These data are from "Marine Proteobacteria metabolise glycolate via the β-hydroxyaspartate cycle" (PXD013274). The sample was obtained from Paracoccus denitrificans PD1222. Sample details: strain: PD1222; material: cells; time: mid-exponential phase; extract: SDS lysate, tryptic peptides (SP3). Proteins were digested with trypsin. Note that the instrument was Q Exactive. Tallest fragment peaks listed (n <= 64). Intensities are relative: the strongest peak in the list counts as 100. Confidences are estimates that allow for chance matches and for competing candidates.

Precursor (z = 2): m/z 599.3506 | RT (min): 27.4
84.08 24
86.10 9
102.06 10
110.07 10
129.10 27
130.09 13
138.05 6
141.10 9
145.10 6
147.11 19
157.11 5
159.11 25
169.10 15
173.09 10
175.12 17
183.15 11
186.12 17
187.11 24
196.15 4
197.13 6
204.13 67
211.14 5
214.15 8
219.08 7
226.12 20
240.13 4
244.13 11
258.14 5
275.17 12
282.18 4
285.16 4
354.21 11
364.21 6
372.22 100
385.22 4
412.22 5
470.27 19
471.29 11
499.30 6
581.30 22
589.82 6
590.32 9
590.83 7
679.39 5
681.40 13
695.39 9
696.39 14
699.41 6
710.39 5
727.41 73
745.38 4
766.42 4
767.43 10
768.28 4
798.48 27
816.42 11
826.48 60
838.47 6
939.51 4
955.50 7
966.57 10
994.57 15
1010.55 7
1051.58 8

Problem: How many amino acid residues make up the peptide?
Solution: Length: 12 residues.

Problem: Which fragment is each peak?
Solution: 147.11 [y1], 204.13 [y2], 275.17 [y3], 372.22 [y4], 471.29 [y5], 499.30 [b5], 727.41 [b7], 364.21 [b7(2+)], 826.48 [b8], 994.57 [b10], 1051.58 [b11], 129.10 [y1-H2O], 130.09 [y1-NH3], 186.12 [y2-H2O], 187.11 [y2-NH3], 258.14 [y3-NH3], 354.21 [y4-H2O], 710.39 [b7-NH3], 699.41 [a7], 798.48 [a8], 966.57 [a10], 590.83 [prec-NH3(2+)], 141.10 [int PA-CO], 169.10 [int PA], 197.13 [int VP], 226.12 [int PAG], 84.08 [immonium K-NH3], 86.10 [immonium L/I], 102.06 [immonium E]

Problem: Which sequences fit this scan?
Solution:
- RTGAIVEVPAGK, secure, 99%

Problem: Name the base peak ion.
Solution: For m/z 372.22, the assignment is y4: the last 4 residues (PAGK), charge 1+.

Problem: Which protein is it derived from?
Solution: ATP synthase subunit alpha (atpA, A1B8N8), residues 90 to 101.

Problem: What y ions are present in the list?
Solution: y1, y2, y3, y4 and y5.

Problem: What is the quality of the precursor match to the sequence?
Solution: The expected m/z is 599.3511, making the error -0.9 ppm.